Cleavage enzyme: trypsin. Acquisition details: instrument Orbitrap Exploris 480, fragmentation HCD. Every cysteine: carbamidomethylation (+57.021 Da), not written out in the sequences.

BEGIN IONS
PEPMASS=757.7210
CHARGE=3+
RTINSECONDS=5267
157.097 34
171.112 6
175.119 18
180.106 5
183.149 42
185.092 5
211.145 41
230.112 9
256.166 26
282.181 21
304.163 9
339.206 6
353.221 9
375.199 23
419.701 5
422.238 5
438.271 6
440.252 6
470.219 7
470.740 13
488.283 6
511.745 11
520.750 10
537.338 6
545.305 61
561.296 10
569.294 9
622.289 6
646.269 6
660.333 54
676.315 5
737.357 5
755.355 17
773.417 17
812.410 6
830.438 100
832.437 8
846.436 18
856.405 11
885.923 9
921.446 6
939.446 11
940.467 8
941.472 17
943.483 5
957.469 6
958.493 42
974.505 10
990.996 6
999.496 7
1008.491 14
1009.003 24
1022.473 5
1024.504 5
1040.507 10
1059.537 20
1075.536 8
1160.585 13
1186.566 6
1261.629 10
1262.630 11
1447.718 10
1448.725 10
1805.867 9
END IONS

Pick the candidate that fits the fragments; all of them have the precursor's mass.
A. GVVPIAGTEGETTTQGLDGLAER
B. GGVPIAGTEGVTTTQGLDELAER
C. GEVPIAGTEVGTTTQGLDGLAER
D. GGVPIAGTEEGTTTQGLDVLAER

Option: A; peptide: GVVPIAGTEGETTTQGLDGLAER.

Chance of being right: 99%
Interpreted peaks:
b2	157.097
internal-GL	171.112
y1	175.119
internal-PI-CO	183.149
internal-PI	211.145
internal-TQ	230.112
b3	256.166
internal-PIA	282.181
y2	304.163
internal-PIAG	339.206
b4	353.221
y3	375.199
internal-PIAGT	440.252
y9-H2O²⁺	470.740
y4	488.283
b6	537.338
y5	545.305
internal-PIAGTE	569.294
y6	660.333
y7	773.417
y8-H2O	812.410
y8	830.438
y9-H2O	940.467
y9-NH3	941.472
y9	958.493
y20-H2O²⁺	999.496
y20²⁺	1008.491
y10	1059.537
y11	1160.585
y12	1261.629
y12 13C	1262.630
y14	1447.718
y14 13C	1448.725
y18	1805.867